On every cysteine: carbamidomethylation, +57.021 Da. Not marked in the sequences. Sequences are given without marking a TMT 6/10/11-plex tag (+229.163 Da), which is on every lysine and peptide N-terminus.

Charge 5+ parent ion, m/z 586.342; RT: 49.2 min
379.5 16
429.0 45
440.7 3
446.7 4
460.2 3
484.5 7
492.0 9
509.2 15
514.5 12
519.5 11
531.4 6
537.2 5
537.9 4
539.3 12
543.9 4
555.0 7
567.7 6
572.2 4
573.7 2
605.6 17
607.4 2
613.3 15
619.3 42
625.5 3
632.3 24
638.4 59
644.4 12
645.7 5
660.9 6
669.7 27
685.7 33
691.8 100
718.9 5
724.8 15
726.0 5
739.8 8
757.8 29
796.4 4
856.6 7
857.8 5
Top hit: STLILVCGPPPLIQTAAHPNLEK
How sure: secure
Modifications: only the fixed ones | Molecular formula: C127[13C]8H225N31[15N]2O36S | Monoisotopic mass: 2926.6720 Da | Matched intensity: 67% | Neutral mass: 2926.674 Da | Residues the ladder does not order: S1-L3, P9-L12, T15-A16, A17-K23
Explained peaks:
379.5 16 b5²⁺
429.0 45 b6²⁺
440.7 3 unknown
446.7 4 unknown
460.2 3 unknown
484.5 7 unknown
492.0 9 unknown
509.2 15 unknown
514.5 12 unknown
519.5 11 y7²⁺
531.4 6 b3
537.2 5 unknown
537.9 4 unknown
539.3 12 unknown
543.9 4 unknown
555.0 7 unknown
567.7 6 unknown
572.2 4 unknown
573.7 2 unknown
605.6 17 y9²⁺
607.4 2 unknown
613.3 15 unknown
619.3 42 y15³⁺
625.5 3 unknown
632.3 24 unknown
638.4 59 y16³⁺
644.4 12 b4
645.7 5 unknown
660.9 6 unknown
669.7 27 y10²⁺
685.7 33 unknown
691.8 100 y17³⁺
718.9 5 unknown
724.8 15 y18³⁺
726.0 5 unknown
739.8 8 b12²⁺
757.8 29 b5
796.4 4 unknown
856.6 7 b6
857.8 5 b6 13C

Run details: Sample species: Homo sapiens. Recorded for this sample: material: cell line lysate. The proteins underwent trypsin digestion. These are CID spectra acquired on Orbitrap Fusion. Expect fragment mass errors of up to 0.5 m/z.